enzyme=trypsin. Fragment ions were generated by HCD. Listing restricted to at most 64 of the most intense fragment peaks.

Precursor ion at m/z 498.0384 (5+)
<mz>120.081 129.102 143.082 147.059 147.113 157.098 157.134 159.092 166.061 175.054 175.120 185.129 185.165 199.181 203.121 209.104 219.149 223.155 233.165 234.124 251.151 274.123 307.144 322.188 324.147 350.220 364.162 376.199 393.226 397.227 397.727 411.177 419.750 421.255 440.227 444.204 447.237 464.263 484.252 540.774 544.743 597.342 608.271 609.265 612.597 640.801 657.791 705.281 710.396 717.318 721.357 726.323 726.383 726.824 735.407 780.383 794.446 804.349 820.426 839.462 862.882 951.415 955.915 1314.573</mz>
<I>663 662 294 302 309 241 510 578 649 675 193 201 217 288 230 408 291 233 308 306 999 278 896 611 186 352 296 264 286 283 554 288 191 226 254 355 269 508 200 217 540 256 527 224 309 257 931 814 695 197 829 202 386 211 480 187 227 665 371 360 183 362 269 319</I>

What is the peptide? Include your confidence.
(carb)-VIHALGQSWHPEHFVC(cam)THC(cam)K (confident, 99%)

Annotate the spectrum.
147.11 y1+, 307.14 y2+, 444.20 y3+, 705.28 y5+, 804.35 y6+, 951.42 y7+, 544.74 y8++, 609.27 y9++, 1314.57 y10+, 657.79 y10++, 726.32 y11++, 862.88 y13++, 143.08 b1+, 393.23 b3+, 464.26 b4+, 129.10 y1-H2O+, 717.32 y11-H2O++, 322.19 int IHA, 364.16 int HPE, 411.18 int SWH, 120.08 immonium F, 159.09 immonium W, 726.82 y11++ isotope

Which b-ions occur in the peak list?
b1, b3 and b4.

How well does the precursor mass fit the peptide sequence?
A theoretical m/z of 498.0379 puts the error at +1.0 ppm.

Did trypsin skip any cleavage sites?
No, none.